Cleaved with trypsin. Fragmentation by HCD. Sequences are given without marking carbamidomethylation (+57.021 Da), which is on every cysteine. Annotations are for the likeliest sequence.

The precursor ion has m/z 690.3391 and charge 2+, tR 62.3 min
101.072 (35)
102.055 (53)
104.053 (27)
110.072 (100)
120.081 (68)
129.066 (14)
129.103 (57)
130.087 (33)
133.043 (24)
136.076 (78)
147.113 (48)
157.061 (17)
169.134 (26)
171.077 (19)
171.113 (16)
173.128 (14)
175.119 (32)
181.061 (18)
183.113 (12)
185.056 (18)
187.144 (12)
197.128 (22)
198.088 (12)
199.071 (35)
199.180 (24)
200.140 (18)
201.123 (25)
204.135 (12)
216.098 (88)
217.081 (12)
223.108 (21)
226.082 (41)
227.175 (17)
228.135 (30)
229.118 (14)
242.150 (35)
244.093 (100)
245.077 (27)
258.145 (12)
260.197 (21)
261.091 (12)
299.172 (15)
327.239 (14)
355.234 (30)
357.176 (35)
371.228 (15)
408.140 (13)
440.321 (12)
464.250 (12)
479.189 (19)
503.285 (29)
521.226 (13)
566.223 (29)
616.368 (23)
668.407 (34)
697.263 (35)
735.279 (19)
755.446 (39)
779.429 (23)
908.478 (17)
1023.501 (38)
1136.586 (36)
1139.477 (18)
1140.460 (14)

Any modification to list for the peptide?
No reportable modification.

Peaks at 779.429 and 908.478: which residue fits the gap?
The gap equals 129.049 and corresponds to glutamate (E), which has a residue mass of 129.043.

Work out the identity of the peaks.
| m/z | ion |
|---|---|
| 147.113 | y1 |
| 260.197 | y2 |
| 503.285 | y4 |
| 616.368 | y5 |
| 779.429 | y6 |
| 908.478 | y7 |
| 1023.501 | y8 |
| 1136.586 | y9 |
| 244.093 | b2 |
| 357.176 | b3 |
| 129.103 | y1-H2O |
| 130.087 | y1-NH3 |
| 371.228 | y3-H2O |
| 226.082 | b2-H2O |
| 216.098 | a2 |
| 408.140 | internal-DEY |
| 521.226 | internal-LDEY |
| 102.055 | imm(E) |
| 136.076 | imm(Y) |

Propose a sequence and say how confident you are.
NELDEYLNELK
Confidence: 99%